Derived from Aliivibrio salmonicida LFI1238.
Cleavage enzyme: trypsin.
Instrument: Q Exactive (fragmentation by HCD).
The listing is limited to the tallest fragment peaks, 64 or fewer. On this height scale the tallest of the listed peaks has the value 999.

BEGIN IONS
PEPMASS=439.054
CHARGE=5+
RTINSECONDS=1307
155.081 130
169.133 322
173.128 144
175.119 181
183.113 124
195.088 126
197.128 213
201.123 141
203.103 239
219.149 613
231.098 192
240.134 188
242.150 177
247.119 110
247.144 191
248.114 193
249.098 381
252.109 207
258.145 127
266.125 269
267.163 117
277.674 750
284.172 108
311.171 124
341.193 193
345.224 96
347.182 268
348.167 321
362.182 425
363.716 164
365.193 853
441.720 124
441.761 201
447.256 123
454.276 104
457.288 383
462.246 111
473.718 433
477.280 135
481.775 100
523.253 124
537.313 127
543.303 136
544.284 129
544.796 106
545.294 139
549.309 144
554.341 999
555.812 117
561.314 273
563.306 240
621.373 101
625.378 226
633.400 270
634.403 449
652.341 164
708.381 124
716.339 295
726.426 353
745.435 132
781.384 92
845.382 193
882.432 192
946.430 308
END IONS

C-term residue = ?
R = arginine.

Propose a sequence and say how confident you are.
HNVTKPVVSYIAGVTAPPGKR
P(correct): 0.99
Alternative assignments: none

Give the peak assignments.
175.119 y1, 240.134 GVT-18 internal, 242.150 IAG internal, 252.109 b2, 258.145 GVT internal, 277.674 y5^2, 363.716 y7^2, 441.761 y9^2, 457.288 y4, 477.280 y10^2, 481.775 b9^2, 537.313 y5-17, 554.341 y5, 563.306 b10^2, 625.378 y6, 726.426 y7
Probably co-isolated: QHVPVFVTEDM(+15.99)IGHK [z=4] - 266.125 b2, 284.172 y2, 341.193 y3, 365.193 b3, 454.276 y4, 462.246 b4, 561.314 b5, 708.381 b6, 716.339 y6, 845.382 y7, 946.430 y8